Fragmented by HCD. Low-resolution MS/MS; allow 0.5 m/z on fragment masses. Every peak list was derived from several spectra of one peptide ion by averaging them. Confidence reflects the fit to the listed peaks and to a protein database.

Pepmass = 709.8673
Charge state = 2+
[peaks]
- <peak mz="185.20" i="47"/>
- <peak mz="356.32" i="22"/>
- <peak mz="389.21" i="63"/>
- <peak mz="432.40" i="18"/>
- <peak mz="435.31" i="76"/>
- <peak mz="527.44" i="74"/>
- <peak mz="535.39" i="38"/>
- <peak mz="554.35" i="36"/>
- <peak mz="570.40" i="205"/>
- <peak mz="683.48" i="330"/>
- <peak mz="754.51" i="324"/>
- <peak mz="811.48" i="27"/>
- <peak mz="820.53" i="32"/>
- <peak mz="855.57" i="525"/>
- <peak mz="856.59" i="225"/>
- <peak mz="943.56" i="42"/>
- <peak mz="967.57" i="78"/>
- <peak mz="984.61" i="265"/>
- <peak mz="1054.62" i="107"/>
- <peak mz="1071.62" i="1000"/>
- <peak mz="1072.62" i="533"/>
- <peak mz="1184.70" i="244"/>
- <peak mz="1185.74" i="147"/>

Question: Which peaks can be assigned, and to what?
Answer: [(570.40, "y5"), (683.48, "y6"), (754.51, "y7"), (855.57, "y8"), (984.61, "y9"), (1071.62, "y10"), (1184.70, "y11"), (435.31, "b4"), (967.57, "y9-NH3"), (1054.62, "y10-NH3"), (527.44, "y10-H2O^2"), (856.59, "y8 iso1"), (1072.62, "y10 iso1")]

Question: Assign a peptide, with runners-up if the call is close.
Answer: SFISETALQAHSK, confident, 99%

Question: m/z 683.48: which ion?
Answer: The peak at m/z 683.48 is the ion y6, which here means the last 6 residues (LQAHSK), charge 1+.

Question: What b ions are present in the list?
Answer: b4.